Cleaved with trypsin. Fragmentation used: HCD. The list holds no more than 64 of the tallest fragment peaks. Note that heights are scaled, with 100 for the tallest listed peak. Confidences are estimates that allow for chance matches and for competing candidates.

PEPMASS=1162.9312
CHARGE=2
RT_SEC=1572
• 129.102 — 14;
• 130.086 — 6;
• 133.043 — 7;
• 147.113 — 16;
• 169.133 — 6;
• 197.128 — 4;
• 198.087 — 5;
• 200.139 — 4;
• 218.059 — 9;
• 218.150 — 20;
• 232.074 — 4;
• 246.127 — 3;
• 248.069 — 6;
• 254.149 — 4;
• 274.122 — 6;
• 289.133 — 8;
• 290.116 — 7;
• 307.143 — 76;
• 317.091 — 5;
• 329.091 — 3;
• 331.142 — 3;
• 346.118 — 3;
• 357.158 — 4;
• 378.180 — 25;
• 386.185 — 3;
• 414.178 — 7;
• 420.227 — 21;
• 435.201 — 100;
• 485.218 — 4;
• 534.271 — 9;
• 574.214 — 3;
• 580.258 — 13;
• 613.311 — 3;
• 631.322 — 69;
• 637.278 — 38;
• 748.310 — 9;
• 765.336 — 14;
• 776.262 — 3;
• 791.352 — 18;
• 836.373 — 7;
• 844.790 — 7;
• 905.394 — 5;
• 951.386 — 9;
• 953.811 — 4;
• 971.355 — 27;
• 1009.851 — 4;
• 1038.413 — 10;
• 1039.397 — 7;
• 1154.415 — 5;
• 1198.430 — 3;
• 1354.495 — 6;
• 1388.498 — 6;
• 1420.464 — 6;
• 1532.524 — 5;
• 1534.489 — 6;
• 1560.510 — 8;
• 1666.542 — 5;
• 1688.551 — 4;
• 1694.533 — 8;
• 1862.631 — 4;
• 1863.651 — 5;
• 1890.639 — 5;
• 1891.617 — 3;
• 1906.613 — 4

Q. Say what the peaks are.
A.
y4	435.201
y6	631.322
y3	378.180
y2	218.150
y7	791.352
y1	147.113
y1-H2O	129.102
y9	1038.413
GC[+57.0215] internal	218.059
y8	951.386
y5	534.271
C[+57.0215]K internal	289.133
b12	1694.533
C(cam) immonium	133.043
C[+57.0215]PVG internal	414.178
SC[+57.0215] internal	248.069
PV-CO internal	169.133
y1-NH3	130.086
b11	1534.489
b14	1890.639
a12	1666.542
precursor-NH3++	1154.415
PVGC[+57.0215]A internal	485.218
PVG internal	254.149
C[+57.0215]A internal	232.074
C[+57.0215]PV internal	357.158
y2-H2O	200.139
PV internal	197.128

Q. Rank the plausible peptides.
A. [+42.0106]-C[+57.0215]TSC[+57.0215]KKC[+57.0215]C[+57.0215]C[+57.0215]SC[+57.0215]C[+57.0215]PVGC[+57.0215]AK
Match confidence: 0.98
Lower-ranked matches: nothing close

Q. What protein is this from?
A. Metallothionein-1B (MT1B, P07438), residues 26 to 43.

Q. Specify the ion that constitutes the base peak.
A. m/z 435.201, ion y4, the last 4 residues (GCAK), charge 1+.

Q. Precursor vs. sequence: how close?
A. Theoretical m/z 1162.9286; mass error +2.2 ppm.

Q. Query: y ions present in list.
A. y1, y2, y3, y4, y5, y6, y7, y8 and y9.